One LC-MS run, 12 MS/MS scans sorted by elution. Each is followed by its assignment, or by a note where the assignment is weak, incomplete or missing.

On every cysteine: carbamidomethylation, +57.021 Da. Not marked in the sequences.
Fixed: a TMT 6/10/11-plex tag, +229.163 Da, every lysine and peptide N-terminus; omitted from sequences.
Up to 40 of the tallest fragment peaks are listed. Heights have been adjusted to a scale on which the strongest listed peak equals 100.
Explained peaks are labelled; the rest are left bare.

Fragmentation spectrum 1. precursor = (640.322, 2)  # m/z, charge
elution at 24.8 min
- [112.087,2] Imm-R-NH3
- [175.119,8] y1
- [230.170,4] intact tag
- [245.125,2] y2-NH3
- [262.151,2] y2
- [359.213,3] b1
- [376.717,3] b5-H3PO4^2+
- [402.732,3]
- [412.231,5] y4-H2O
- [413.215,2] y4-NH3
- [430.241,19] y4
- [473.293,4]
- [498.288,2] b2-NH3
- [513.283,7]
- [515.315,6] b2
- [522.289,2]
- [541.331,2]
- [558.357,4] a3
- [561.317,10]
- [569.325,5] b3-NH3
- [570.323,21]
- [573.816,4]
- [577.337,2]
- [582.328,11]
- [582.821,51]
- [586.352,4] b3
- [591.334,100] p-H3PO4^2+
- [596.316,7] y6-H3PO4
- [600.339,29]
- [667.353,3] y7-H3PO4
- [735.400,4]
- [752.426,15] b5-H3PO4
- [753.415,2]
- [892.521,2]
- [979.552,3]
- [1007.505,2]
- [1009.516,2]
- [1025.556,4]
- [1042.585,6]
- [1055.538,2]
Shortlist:
1. ERAPS(+79.97)PASR (confident, 99%)
Modifications: phosphorylation on S5; Organism: Mus musculus

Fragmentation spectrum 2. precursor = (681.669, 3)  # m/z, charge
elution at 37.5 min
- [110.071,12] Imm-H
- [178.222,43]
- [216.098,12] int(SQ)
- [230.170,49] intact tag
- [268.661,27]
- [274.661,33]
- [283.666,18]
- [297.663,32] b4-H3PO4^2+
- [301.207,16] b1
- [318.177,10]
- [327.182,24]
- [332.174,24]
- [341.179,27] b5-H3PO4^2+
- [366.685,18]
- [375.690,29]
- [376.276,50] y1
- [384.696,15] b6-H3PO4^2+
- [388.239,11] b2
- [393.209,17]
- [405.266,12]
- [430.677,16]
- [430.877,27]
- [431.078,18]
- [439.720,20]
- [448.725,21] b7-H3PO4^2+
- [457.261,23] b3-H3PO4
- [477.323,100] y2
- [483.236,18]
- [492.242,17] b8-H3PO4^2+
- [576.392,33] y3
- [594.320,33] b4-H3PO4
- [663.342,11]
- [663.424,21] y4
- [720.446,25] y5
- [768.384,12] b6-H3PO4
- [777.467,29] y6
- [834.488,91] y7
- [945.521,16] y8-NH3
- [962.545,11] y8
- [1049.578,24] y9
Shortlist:
1. ASS(+79.97)HSSQSQGGGSVTK (fairly confident, 90%)
2. ASSHS(+79.97)SQSQGGGSVTK (doubtful, 5%)
The peaks do not settle the modification site.
Modifications: phosphorylation on S3; Organism: Mus musculus

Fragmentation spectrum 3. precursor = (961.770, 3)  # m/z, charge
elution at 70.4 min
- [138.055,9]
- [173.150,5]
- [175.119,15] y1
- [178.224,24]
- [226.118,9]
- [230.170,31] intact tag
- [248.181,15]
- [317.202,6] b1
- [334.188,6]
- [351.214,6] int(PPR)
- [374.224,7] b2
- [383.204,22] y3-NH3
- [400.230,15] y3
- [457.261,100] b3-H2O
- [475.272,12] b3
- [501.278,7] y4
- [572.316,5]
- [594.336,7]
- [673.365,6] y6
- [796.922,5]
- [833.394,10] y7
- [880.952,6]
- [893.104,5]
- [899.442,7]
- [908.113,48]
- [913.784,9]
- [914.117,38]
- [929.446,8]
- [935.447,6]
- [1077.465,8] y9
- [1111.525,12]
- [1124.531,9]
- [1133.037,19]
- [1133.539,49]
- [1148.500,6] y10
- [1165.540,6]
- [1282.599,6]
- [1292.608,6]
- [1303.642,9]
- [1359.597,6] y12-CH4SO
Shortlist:
1. SGTPPRPGS(+79.97)VTNM(+15.99)QADECTATPQR (tentative, 45%)
2. SGTPPRPGSVT(+79.97)NM(+15.99)QADECTATPQR (doubtful, 25%)
3. SGT(+79.97)PPRPGSVTNM(+15.99)QADECTATPQR (doubtful, 15%)
The peaks do not settle the modification site.
Organism: Mus musculus

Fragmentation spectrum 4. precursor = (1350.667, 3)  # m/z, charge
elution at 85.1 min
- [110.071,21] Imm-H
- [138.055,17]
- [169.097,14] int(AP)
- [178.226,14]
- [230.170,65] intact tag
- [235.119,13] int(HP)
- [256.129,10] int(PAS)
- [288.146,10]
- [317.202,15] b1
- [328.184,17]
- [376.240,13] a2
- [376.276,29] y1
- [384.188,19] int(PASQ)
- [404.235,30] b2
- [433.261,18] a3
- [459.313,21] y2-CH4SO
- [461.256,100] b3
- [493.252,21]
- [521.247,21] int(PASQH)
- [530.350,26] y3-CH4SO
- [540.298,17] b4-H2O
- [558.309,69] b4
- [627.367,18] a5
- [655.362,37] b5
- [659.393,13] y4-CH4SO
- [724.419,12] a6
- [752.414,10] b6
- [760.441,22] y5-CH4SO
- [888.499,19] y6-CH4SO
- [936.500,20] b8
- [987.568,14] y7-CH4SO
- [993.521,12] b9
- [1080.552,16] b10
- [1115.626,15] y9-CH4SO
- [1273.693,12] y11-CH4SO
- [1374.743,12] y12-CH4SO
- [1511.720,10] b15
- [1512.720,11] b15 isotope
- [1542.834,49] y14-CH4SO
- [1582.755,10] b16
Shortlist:
1. SSGPPPPSGSSGSEAAAGAAAPASQHPATGTGAVQTEAM(+15.99)K (fairly confident, 90%)
Modifications: oxidation on M39

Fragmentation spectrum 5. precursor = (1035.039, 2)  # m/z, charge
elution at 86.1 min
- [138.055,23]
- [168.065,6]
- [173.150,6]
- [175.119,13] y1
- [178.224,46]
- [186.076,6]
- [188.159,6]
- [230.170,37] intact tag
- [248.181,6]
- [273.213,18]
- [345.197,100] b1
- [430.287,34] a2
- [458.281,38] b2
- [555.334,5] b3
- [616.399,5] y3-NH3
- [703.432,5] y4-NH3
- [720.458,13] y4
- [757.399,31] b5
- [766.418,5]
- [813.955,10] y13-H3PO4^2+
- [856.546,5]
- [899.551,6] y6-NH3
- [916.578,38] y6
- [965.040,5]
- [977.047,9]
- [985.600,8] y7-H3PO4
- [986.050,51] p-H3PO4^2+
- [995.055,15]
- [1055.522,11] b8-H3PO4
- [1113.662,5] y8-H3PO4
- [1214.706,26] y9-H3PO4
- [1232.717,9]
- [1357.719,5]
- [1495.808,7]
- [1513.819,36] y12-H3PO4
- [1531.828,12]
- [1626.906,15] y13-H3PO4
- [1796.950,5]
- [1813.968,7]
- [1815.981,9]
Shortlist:
1. DIPSDTQS(+79.97)PVSTKR (confident, 98%)
Modifications: phosphorylation on S8; Organism: Mus musculus

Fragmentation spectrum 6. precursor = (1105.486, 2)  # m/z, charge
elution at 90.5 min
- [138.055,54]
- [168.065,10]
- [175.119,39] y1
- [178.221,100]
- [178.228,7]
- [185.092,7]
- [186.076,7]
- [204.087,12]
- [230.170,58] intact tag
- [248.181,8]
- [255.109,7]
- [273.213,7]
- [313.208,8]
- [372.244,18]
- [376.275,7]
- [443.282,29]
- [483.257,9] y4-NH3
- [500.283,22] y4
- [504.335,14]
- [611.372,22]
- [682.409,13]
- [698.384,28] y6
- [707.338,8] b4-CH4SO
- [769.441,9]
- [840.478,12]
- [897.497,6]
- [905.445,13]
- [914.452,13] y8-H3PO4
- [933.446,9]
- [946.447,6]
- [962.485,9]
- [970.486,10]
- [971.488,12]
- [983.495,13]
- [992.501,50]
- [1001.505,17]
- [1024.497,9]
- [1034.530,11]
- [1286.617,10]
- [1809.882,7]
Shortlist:
1. M(+15.99)SCFSRPSM(+15.99)S(+79.97)PTPLDR (tentative, 60%)
2. M(+15.99)SCFSRPS(+79.97)M(+15.99)SPTPLDR (doubtful, 10%)
3. M(+15.99)SCFS(+79.97)RPSM(+15.99)SPTPLDR (doubtful, 10%)
4. M(+15.99)S(+79.97)CFSRPSM(+15.99)SPTPLDR (doubtful, 10%)
The peaks do not settle the modification site.
Organism: Mus musculus

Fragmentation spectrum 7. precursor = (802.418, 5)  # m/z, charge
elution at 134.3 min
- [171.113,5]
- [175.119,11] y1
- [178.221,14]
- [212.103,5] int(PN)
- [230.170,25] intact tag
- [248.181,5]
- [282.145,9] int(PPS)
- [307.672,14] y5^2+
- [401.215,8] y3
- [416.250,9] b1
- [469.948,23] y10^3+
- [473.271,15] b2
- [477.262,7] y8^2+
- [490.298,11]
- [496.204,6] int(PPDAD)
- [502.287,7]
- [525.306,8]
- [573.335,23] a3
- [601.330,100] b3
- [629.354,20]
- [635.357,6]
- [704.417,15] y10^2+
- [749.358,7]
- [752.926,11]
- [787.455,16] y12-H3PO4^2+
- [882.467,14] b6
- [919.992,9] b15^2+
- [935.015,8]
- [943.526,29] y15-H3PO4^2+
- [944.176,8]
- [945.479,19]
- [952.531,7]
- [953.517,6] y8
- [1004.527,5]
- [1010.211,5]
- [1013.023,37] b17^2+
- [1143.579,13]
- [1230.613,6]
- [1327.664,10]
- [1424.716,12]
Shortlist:
1. WGQPPSPTPVPRPPDADPNTPS(+79.97)PKPLEGRPER (fairly confident, 85%)
Modifications: phosphorylation on S22; Organism: Mus musculus

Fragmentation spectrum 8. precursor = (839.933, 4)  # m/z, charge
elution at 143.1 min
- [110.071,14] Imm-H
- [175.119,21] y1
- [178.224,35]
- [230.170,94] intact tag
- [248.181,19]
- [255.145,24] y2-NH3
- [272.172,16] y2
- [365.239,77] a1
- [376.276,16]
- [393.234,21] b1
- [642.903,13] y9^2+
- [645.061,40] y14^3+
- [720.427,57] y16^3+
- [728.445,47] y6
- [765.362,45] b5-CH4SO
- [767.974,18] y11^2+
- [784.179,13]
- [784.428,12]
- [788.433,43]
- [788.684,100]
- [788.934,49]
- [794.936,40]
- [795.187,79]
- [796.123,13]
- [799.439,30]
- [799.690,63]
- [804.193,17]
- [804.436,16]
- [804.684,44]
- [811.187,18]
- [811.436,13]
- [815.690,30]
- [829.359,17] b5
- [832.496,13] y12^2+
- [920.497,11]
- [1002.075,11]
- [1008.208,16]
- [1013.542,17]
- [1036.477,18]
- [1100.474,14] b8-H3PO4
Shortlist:
1. YM(+15.99)SSDTTS(+79.97)PELREHLAQKPVFLPR (tentative, 60%)
2. YM(+15.99)SSDTT(+79.97)SPELREHLAQKPVFLPR (doubtful, 15%)
3. YM(+15.99)SSDT(+79.97)TSPELREHLAQKPVFLPR (doubtful, 10%)
The peaks do not settle the modification site.
Organism: Mus musculus

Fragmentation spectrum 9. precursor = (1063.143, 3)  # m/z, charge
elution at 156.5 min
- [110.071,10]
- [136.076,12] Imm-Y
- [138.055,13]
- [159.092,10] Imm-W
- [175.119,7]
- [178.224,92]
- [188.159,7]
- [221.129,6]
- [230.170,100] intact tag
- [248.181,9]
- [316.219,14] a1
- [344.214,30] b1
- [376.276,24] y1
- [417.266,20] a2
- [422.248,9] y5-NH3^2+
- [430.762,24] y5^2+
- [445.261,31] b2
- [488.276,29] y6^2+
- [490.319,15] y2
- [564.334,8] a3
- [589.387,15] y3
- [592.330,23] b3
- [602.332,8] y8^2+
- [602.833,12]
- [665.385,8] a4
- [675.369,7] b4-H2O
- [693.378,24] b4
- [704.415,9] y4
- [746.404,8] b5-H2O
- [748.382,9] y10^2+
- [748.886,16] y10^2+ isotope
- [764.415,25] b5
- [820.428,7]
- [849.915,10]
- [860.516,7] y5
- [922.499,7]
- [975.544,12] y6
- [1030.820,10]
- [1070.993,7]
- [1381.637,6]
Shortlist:
1. NTFTAWS(+79.97)EEDSDYEIDDRDVNK (leaning, 65%)
2. NTFTAWSEEDS(+79.97)DYEIDDRDVNK (doubtful, 30%)
The peaks do not settle the modification site.
Organism: Mus musculus

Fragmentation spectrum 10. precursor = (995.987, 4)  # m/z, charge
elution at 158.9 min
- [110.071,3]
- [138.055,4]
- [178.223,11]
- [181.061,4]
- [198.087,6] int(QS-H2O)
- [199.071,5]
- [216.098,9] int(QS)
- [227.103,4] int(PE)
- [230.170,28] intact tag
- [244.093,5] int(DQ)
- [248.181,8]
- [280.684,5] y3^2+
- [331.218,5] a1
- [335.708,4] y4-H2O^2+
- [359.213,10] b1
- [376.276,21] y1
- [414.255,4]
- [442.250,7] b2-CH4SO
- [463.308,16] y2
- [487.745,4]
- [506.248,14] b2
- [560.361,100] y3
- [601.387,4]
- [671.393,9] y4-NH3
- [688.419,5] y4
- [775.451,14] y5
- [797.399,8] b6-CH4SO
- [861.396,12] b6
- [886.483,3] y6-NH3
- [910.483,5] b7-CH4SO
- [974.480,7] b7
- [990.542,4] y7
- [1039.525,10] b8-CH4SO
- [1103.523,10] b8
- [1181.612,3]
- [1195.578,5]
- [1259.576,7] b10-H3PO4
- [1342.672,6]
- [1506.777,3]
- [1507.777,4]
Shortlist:
1. EM(+15.99)PGSNIESS(+79.97)PEVEERPAVLSALDQSQSQPSK (tentative, 60%)
2. EM(+15.99)PGSNIES(+79.97)SPEVEERPAVLSALDQSQSQPSK (doubtful, 20%)
3. EM(+15.99)PGSNIESSPEVEERPAVLS(+79.97)ALDQSQSQPSK (doubtful, 10%)
The peaks do not settle the modification site.
Organism: Mus musculus

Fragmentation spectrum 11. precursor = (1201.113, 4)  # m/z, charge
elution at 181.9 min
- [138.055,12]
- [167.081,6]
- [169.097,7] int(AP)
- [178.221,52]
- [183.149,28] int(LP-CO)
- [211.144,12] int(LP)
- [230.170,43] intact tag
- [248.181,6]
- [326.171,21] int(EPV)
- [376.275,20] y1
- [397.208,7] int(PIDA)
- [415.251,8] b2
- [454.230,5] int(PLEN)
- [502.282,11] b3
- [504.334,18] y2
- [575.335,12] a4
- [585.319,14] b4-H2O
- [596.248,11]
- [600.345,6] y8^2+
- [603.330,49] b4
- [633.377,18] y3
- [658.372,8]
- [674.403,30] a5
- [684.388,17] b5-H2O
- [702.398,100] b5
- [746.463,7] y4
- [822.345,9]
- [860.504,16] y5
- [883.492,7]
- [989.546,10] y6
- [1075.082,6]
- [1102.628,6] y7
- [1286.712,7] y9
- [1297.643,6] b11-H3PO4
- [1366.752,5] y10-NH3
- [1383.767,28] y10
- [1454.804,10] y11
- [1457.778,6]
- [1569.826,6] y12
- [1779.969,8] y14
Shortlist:
1. GQSTVPPCTAS(+79.97)PEPVKAAEQM(+15.99)STLPIDAPSPLENLEQK (leaning, 70%)
2. GQSTVPPCT(+79.97)ASPEPVKAAEQM(+15.99)STLPIDAPSPLENLEQK (doubtful, 10%)
3. GQSTVPPCTASPEPVKAAEQM(+15.99)S(+79.97)TLPIDAPSPLENLEQK (doubtful, 10%)
The peaks do not settle the modification site.
Organism: Mus musculus

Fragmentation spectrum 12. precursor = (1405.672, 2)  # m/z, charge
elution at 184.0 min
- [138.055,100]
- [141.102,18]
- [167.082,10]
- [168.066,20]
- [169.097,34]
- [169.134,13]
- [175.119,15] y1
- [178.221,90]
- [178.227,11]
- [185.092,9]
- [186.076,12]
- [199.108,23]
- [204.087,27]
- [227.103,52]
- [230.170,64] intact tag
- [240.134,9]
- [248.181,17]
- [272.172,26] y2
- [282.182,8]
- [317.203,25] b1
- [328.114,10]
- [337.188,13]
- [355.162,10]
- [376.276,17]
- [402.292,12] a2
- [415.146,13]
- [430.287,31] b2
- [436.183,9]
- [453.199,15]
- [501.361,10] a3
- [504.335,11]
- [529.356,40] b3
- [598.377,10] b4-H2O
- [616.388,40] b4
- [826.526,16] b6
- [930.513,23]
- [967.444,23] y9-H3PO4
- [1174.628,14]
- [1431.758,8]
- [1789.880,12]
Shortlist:
1. SLVSPIPS(+79.97)PTGTISVPNSCPAS(+79.97)PR (tentative, 60%)
2. SLVSPIPSPTGTIS(+79.97)VPNSCPAS(+79.97)PR (doubtful, 10%)
3. SLVSPIPS(+79.97)PTGTISVPNS(+79.97)CPASPR (doubtful, 5%)
4. SLVSPIPSPTGT(+79.97)ISVPNSCPAS(+79.97)PR (doubtful, 5%)
The peaks do not settle the modification site.

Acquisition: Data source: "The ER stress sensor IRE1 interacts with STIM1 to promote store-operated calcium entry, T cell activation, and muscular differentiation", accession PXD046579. The sample was sourced from Mus musculus. Recorded for this sample: strain: mouse embryonic fibroblasts; material: cells; medium: 25 mM glucose medium; extract: Fe-NTA phosphopeptide enrichment; mixed genotypes: IRE1 knockout and IRE1 knockout with IRE1-HA re-expression. Protein digestion was performed with trypsin. Fragmentation: HCD; instrument: Orbitrap Fusion Lumos.